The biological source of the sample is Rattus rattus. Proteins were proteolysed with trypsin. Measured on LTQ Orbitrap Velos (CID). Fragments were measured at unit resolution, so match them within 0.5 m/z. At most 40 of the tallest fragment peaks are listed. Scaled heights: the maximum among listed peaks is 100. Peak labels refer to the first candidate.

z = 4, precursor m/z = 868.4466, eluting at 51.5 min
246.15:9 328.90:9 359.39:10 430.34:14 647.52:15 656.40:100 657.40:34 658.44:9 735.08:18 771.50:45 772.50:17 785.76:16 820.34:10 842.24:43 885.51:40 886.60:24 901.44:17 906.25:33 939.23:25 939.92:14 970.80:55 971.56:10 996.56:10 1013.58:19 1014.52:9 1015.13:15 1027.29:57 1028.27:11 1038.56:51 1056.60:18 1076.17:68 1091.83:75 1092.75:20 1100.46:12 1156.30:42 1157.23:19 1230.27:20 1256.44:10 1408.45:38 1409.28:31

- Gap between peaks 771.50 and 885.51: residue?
  Measured gap 114.01 versus residue mass 114.04: a match to asparagine (N).

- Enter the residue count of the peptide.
  A total of 24 residues.

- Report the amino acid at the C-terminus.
  The residue is arginine (R).

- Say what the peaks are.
  y2: 246.15
y6++: 328.90
y3: 359.39
y4: 430.34
y6: 656.40
y6 M+1: 657.40
b7++: 735.08
y7: 771.50
y7 M+1: 772.50
b8++: 785.76
b15+++: 820.34
b9++: 842.24
y8: 885.51
y8 M+1: 886.60
b10++: 906.25
b18+++: 939.23
b11++: 970.80
y9-NH3: 996.56
y9: 1013.58
y9 M+1: 1014.52
b12++: 1027.29
b21+++: 1038.56
b22+++: 1076.17
b13++: 1091.83
b14++: 1156.30
b18++: 1408.45

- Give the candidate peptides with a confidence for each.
  (+42.01)-M(+15.99)EGLK(+304.21)DK(+304.21)TLQELEEM(+15.99)QNDPEAIAR
Assignment confidence: 99%
Close rivals: n/a

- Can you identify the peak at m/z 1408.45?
  m/z 1408.45, ion b18++, the first 18 residues (MEGLKDKTLQELEEMQND), charge 2+.

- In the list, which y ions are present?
  y2, y3, y4, y6, y7, y8 and y9.